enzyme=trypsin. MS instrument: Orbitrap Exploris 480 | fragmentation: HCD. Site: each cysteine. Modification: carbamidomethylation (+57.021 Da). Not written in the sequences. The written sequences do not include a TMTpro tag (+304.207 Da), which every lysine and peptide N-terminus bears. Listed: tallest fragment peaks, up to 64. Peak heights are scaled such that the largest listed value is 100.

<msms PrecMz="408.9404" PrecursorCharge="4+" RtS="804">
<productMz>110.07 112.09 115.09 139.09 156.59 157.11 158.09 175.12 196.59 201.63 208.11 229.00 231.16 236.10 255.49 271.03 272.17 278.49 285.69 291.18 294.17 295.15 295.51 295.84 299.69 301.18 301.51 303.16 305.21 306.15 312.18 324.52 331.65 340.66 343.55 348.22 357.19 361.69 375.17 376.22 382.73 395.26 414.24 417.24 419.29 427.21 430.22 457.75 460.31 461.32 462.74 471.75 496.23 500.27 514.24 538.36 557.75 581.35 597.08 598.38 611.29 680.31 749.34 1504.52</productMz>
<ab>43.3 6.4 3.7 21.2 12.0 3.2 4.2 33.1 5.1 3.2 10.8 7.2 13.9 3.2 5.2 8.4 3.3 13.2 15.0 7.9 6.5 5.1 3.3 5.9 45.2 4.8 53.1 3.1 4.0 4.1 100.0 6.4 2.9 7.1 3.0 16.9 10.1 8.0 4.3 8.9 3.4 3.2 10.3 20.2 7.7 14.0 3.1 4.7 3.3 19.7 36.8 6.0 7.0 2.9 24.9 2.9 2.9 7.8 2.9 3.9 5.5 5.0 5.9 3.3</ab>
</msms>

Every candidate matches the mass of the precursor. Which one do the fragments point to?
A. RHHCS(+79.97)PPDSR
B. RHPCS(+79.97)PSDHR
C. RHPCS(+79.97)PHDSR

Option B, RHPCS(+79.97)PSDHR.

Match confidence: 0.99
Fragment matches: 175.12 (y1), 312.18 (y2), 156.59 (y2++), 427.21 (y3), 514.24 (y4), 611.29 (y5), 306.15 (y5++), 461.32 (b1), 231.16 (b1++), 598.38 (b2), 299.69 (b2++), 348.22 (b3++), 157.11 (y1-H2O), 158.09 (y1-NH3), 294.17 (y2-H2O), 295.15 (y2-NH3), 496.23 (y4-H2O), 680.31 (y6-H3PO4), 340.66 (y6-H3PO4++), 581.35 (b2-NH3), 291.18 (b2-NH3++), 462.74 (b5-H3PO4++), 110.07 (Imm-H), 112.09 (Imm-R-NH3), 305.21 (tag ion)